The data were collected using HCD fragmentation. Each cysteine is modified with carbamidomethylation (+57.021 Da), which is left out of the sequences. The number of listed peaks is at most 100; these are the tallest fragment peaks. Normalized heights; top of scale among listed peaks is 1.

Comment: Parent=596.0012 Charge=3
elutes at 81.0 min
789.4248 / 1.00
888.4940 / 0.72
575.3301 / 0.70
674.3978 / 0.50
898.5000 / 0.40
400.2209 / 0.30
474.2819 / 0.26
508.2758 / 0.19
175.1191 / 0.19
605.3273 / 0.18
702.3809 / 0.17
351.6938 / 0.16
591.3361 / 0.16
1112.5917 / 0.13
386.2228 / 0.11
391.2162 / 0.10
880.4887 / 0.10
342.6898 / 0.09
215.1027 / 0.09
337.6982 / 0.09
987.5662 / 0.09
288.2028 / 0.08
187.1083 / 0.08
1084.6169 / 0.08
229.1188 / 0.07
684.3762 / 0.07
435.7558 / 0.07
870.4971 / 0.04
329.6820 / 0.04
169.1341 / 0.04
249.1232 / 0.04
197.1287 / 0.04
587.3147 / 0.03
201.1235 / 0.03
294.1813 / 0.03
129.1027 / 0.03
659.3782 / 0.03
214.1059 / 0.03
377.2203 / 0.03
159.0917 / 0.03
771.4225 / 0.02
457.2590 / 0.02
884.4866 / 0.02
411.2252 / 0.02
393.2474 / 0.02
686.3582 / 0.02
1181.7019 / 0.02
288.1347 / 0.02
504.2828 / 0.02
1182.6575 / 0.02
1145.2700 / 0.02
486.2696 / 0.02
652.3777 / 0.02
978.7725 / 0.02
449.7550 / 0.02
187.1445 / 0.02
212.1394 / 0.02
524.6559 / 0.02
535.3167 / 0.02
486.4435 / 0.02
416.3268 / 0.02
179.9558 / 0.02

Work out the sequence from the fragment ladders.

At charge 3+, a precursor m/z of 596.0012 gives a neutral mass of 1784.982 Da.

y ions: C-terminus first, starting mass water plus a proton (19.018):
y1 175.1191: +156.1013 = R
y2 288.2028: +113.0837 = L/I
y3 474.2819: +186.0791 = W
y4 575.3301: +101.0482 = T
y5 674.3978: +99.0677 = V
y6 789.4248: +115.0270 = maybe D
y7 888.4940: +99.0692 = V
y8 987.5662: +99.0722 = V
y9 1084.6169: +97.0507 = P
Mass difference, last y ion to MH+: 701.37 = an unresolved gap

b series, read from the N-terminus, beginning at a proton (1.007):
b2 229.1188: +228.1115 = possibly D + L/I, or E + V, or M + P
b4 504.2828: +275.1640 = possibly F + K
b5 605.3273: +101.0445 = T
b6 702.3809: +97.0536 = P
b8 898.5000: +196.1191 = possibly P + V
b10 1112.5917: +214.0917 = possibly D + V

These singly charged ions give only part of the sequence: <228.1115><275.1640>TPPVV<115.0270>VTWLR. L stands for leucine or isoleucine, which have the same mass.

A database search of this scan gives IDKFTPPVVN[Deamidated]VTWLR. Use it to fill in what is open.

- ID: calculated 228.111, observed 228.1115
- KF: calculated 275.163, observed 275.1640
- N[Deamidated]: calculated 115.027, observed 115.0270
Whole peptide: calculated 1784.983 Da, measured 1784.982.

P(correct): 99%
What each peak is: y(1) = 175.1191 | y(2) = 288.2028 | y(3) = 474.2819 | y(4) = 575.3301 | y(5) = 674.3978 | y(5)++ = 337.6982 | y(6) = 789.4248 | y(7) = 888.4940 | y(8) = 987.5662 | y(9) = 1084.6169 | y(10)++ = 591.3361 | b(2) = 229.1188 | b(4) = 504.2828 | b(5) = 605.3273 | b(6) = 702.3809 | b(6)++ = 351.6938 | b(7)++ = 400.2209 | b(8) = 898.5000 | b(8)++ = 449.7550 | b(10) = 1112.5917 | y(3)-NH3 = 457.2590 | y(6)-H2O = 771.4225 | b(4)-H2O = 486.2696 | b(5)-H2O = 587.3147 | b(6)-H2O = 684.3762 | b(6)-H2O++ = 342.6898 | b(7)-H2O++ = 391.2162 | b(8)-H2O = 880.4887 | a(2) = 201.1235 | int. PV-CO = 169.1341 | int. VN[Deamidated]-CO = 187.1083 | int. PV = 197.1287 | int. VN[Deamidated] = 215.1027 | int. FT = 249.1232 | int. TW = 288.1347 | int. PPV = 294.1813 | int. KFT = 377.2203 | int. PPVV = 393.2474 | int. PVVN[Deamidated] = 411.2252 | int. PPVVN[Deamidated] = 508.2758 | imm W = 159.0917